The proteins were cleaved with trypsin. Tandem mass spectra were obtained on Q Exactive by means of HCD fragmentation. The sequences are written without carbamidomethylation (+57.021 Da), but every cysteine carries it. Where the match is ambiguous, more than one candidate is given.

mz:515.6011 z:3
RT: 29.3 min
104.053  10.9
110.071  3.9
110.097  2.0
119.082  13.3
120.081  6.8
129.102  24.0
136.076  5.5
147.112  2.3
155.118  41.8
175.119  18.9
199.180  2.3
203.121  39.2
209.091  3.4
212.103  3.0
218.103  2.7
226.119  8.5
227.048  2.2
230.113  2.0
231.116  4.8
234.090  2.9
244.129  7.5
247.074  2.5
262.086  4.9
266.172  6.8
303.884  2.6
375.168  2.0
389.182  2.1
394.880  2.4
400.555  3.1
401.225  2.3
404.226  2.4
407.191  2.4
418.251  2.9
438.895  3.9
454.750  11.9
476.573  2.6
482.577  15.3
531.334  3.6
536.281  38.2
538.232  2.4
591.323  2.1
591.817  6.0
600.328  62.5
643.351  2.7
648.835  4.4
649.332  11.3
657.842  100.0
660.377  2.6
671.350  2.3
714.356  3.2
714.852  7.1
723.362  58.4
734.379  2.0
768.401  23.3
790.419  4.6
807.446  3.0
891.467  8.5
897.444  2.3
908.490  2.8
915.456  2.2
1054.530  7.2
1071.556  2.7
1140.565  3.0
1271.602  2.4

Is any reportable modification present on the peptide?
No modifications to list.

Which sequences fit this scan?
VMDKYTFELSRR (confidence 99%)

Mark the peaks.
104.053 (Imm-M), 120.081 (Imm-F), 136.076 (Imm-Y), 175.119 (y1+), 203.121 (a2+), 231.116 (b2+), 244.129 (DK internal), 247.074 (MD internal), 266.172 (y4++), 375.168 (MDK internal), 400.555 (y9+++), 401.225 (y3-NH3+), 404.226 (y6++), 407.191 (DKY internal), 418.251 (y3+), 438.895 (y10+++), 454.750 (y7++), 482.577 (y11+++), 531.334 (y4+), 536.281 (y8++), 538.232 (MDKY internal), 591.323 (y9-H2O++), 591.817 (y9-NH3++), 600.328 (y9++), 643.351 (y5-NH3+), 648.835 (y10-H2O++), 649.332 (y10-NH3++), 657.842 (y10++), 660.377 (y5+), 714.356 (y11-H2O++), 714.852 (y11-NH3++), 723.362 (y11++), 790.419 (y6-NH3+), 807.446 (y6+), 891.467 (y7-NH3+), 908.490 (y7+), 1054.530 (y8-NH3+), 1071.556 (y8+)